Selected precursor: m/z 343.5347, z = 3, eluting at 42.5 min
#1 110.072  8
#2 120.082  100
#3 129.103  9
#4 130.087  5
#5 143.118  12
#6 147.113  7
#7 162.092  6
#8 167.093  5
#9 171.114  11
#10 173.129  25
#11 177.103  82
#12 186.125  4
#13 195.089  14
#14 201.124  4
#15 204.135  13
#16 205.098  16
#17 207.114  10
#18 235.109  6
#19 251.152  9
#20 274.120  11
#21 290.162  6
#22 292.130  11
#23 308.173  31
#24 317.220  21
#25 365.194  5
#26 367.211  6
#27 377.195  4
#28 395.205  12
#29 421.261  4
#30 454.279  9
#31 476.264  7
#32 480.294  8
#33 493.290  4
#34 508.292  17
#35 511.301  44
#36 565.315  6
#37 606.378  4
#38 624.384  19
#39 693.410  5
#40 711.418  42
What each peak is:
- y1, 147.113
- y2, 204.135
- y3, 317.220
- y4, 454.279
- y5, 511.301
- y6, 624.384
- y7, 711.418
- b2, 171.114
- y1-H2O, 129.103
- y1-NH3, 130.087
- y2-H2O, 186.125
- y7-H2O, 693.410
- a2, 143.118
- internal GH-CO, 167.093
- internal SL-CO, 173.129
- internal GF-CO, 177.103
- internal GH, 195.089
- internal SL, 201.124
- internal GF, 205.098
- internal FS-CO, 207.114
- internal FS, 235.109
- internal HL, 251.152
- internal GFS-H2O, 274.120
- internal GFS, 292.130
- internal LGH, 308.173
- internal GHLG, 365.194
- internal SLGH, 395.205
- internal LGHL, 421.261
- H immonium, 110.072
- F immonium, 120.082
Top candidate: LGFSLGHLGK
Confidence in the match: firm
Modified residues: none | Calculated mass: 1027.5815 Da | Matched intensity: 89% | Source protein: U4/U6 small nuclear ribonucleoprotein Prp31 (PRPF31, Q8WWY3) | Position in protein: 392-401 | Protein's organism: Homo sapiens

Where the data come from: Source species: Homo sapiens. Fragmentation type: HCD.